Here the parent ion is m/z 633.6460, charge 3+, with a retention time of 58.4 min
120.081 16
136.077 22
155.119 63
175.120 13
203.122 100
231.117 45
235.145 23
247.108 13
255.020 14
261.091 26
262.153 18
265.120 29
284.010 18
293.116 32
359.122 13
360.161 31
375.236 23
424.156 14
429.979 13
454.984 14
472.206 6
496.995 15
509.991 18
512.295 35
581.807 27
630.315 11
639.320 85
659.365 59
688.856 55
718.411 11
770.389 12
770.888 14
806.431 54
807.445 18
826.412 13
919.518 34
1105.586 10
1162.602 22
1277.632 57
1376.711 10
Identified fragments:
175.120 y1 +R
262.153 y2 +S
375.236 y3 +L
512.295 y4 +H
659.365 y5 +F
806.431 y6 +F
919.518 y7 +L
1105.586 y9 +GE
1162.602 y10 +G
581.807 y10++
1277.632 y11 +N[+0.9840]
639.320 y11++
1376.711 y12 +V
688.856 y12++
770.389 y13++ +Y
231.117 b2 +VM
360.161 b3 +E
630.315 y11-H2O++
203.122 a2
261.091 ME internal
265.120 EY-CO internal
293.116 EY internal
359.122 N[+0.9840]GGE internal
424.156 MEY internal
120.081 imm. F
136.077 imm. Y
770.888 y13++ iso1
Putative IDs:
1. VMEYVN[+0.9840]GGELFFHLSR 99%
PTMs: deamidation on N6 | Elemental formula: C87H127N21O25S | Precursor error: +6.8 ppm | Intensity explained: 78% | Protein match: RAC-gamma serine/threonine-protein kinase (AKT3, Q9Y243) | Protein positions: 224-239 | Precursor neutral mass: 1897.916 Da | Residues whose order the peaks leave open: V1-M2, G8-E9

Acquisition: Organism(s): Homo sapiens. The spectra were recorded with HCD fragmentation.